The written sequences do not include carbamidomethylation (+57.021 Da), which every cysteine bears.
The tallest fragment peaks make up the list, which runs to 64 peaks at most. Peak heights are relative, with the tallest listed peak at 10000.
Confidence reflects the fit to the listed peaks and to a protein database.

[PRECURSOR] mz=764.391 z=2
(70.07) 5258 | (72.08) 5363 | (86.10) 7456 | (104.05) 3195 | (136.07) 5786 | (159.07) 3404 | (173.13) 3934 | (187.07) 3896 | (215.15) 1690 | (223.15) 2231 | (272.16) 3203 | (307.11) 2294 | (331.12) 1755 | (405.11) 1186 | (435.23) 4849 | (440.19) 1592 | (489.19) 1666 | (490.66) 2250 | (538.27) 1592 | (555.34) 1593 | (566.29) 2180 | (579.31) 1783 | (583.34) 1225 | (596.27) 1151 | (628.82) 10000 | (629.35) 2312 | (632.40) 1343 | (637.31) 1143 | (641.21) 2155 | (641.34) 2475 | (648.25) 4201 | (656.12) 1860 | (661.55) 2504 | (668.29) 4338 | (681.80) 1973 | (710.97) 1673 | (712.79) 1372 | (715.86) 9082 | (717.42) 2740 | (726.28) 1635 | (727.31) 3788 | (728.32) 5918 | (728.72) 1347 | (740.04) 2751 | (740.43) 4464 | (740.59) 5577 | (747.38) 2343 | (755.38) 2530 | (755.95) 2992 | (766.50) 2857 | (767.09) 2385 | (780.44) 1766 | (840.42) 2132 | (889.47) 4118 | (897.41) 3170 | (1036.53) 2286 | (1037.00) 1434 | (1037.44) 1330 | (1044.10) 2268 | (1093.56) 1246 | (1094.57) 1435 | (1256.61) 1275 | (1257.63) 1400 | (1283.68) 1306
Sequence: SAIYGFGDQSNLKK
Confidence: probable, 90%
Modifications: none; Chemical formula: C68H106N18O22; Bond coverage: 6 of 13; Order not fixed by the main ion series: S1-A2, G7-D8, Q9-K14
Assignments:
(70.07) 5258 (none) | (72.08) 5363 (none) | (86.10) 7456 (imm. L/I) | (104.05) 3195 (none) | (136.07) 5786 (imm. Y) | (159.07) 3404 (b2) | (173.13) 3934 (none) | (187.07) 3896 (none) | (215.15) 1690 (none) | (223.15) 2231 (none) | (272.16) 3203 (b3) | (307.11) 2294 (none) | (331.12) 1755 (none) | (405.11) 1186 (none) | (435.23) 4849 (b4) | (440.19) 1592 (none) | (489.19) 1666 (none) | (490.66) 2250 (none) | (538.27) 1592 (y10-H2O++) | (555.34) 1593 (none) | (566.29) 2180 (none) | (579.31) 1783 (none) | (583.34) 1225 (none) | (596.27) 1151 (none) | (628.82) 10000 (y11++) | (629.35) 2312 (none) | (632.40) 1343 (none) | (637.31) 1143 (none) | (641.21) 2155 (none) | (641.34) 2475 (none) | (648.25) 4201 (none) | (656.12) 1860 (none) | (661.55) 2504 (none) | (668.29) 4338 (none) | (681.80) 1973 (none) | (710.97) 1673 (none) | (712.79) 1372 (none) | (715.86) 9082 (none) | (717.42) 2740 (y6) | (726.28) 1635 (none) | (727.31) 3788 (none) | (728.32) 5918 (none) | (728.72) 1347 (none) | (740.04) 2751 (none) | (740.43) 4464 (none) | (740.59) 5577 (none) | (747.38) 2343 (none) | (755.38) 2530 (p-H2O++) | (755.95) 2992 (none) | (766.50) 2857 (none) | (767.09) 2385 (none) | (780.44) 1766 (none) | (840.42) 2132 (none) | (889.47) 4118 (y8) | (897.41) 3170 (none) | (1036.53) 2286 (y9) | (1037.00) 1434 (none) | (1037.44) 1330 (none) | (1044.10) 2268 (none) | (1093.56) 1246 (y10) | (1094.57) 1435 (none) | (1256.61) 1275 (y11) | (1257.63) 1400 (none) | (1283.68) 1306 (none)

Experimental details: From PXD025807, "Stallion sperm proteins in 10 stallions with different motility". This one is from Equus caballus. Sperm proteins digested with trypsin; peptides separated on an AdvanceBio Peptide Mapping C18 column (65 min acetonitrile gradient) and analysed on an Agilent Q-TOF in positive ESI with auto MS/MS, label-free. Sample details: material: spermatozoa; method: reversed-phase UHPLC, positive ESI, Q-TOF, auto MS/MS, label-free. Digestion of the proteins employed trypsin. Tandem mass spectra were obtained by CID.